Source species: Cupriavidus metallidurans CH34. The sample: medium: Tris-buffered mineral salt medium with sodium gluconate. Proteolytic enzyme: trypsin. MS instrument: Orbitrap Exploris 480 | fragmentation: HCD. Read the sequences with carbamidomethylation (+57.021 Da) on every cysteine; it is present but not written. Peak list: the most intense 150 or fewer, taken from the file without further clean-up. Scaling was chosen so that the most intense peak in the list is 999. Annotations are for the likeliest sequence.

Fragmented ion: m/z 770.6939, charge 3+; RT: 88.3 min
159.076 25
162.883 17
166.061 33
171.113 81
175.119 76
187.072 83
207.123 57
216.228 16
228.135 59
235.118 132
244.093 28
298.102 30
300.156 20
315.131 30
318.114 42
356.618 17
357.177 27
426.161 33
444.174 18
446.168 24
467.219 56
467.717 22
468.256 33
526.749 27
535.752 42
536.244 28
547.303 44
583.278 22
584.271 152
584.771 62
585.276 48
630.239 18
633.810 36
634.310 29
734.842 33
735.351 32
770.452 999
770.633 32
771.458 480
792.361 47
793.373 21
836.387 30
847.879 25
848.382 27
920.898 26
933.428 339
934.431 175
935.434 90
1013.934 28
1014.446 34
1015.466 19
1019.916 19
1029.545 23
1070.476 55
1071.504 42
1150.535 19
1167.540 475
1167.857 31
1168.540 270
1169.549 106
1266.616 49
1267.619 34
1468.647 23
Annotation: int GE-CO at 159.076; b2 at 171.113; y1 at 175.119; int GE at 187.072; int PH-CO at 207.123; int GLG at 228.135; int PH at 235.118; int QD at 244.093; int LGE at 300.156; int QDA at 315.131; int DAM at 318.114; int GLGE at 357.177; int GEEQ at 444.174; int QDAM at 446.168; y8++ at 467.219; y8++ iso1 at 467.717; y9-H2O++ at 526.749; y9++ at 535.752; y5 at 547.303; y10++ at 584.271; y10++ iso1 at 584.771; y10++ iso2 at 585.276; y11++ at 633.810; y11++ iso1 at 634.310; y13++ at 734.842; y13++ iso1 at 735.351; y14++ at 792.361; y7 at 836.387; y15-NH3++ at 847.879; y15-NH3++ iso1 at 848.382; y16++ at 920.898; y8 at 933.428; y8 iso1 at 934.431; y8 iso2 at 935.434; y18++ at 1013.934; y9 at 1070.476; y10-NH3 at 1150.535; y10 at 1167.540; y10 iso1 at 1168.540; y10 iso2 at 1169.549; y11 at 1266.616; y11 iso1 at 1267.619
Sequence: LGLGEEQDAMVPHPCEGMIAR [very high, 99%]
PTMs: only the fixed ones
Monoisotopic mass: 2309.0603 Da
Explained intensity: 61%
Bond coverage: 12 of 20
Protein match: RNA-binding transcription accessory protein (yhgF, Q1LP08)
Protein positions: 250-270
Protein's organism: Cupriavidus metallidurans
Residues the ladder does not order: L1-G2, G4-E5, E6-Q7, A9-M10, C15-E16, G17-A20